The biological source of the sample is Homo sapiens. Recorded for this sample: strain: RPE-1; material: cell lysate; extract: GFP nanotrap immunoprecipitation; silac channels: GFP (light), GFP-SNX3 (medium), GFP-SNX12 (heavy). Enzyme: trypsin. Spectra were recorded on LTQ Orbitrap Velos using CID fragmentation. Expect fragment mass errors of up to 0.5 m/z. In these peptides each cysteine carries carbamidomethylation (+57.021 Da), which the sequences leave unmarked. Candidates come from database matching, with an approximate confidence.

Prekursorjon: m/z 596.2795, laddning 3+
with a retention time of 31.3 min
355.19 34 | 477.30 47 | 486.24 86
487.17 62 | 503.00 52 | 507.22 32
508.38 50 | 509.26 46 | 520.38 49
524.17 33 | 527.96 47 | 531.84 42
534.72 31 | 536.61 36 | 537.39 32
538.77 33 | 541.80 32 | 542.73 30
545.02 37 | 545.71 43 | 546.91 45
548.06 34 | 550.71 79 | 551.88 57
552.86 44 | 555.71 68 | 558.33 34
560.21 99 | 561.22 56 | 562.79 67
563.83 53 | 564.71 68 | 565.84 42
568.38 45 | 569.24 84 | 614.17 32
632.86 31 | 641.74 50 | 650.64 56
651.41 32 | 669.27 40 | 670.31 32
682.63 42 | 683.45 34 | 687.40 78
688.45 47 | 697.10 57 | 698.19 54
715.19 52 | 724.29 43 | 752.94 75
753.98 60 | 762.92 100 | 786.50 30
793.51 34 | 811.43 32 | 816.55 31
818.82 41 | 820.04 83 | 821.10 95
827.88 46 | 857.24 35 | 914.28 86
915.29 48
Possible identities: {"FDCHHCNESLFGK[Label:2H(4)]K[Label:2H(4)]": 0.99}
Precursor mass error: -0.0 ppm | Share of listed intensity explained: 27% | Backbone bonds with an ion: 10 of 13 | Species: Homo sapiens | Residues the ladder does not order: F1-D2, C3-H4, S9-L10
Fragment ions: b7^2 = 486.24 | y9^2 = 545.71 | b8^2 = 550.71 | b4 = 560.21 | y10^2 = 614.17 | b10^2 = 650.64 | y6 = 687.40 | b5 = 697.10 | b11^2 = 724.29 | b12^2 = 752.94 | y12^2 = 762.92 | y7 = 816.55 | b13^2 = 818.82 | b6 = 857.24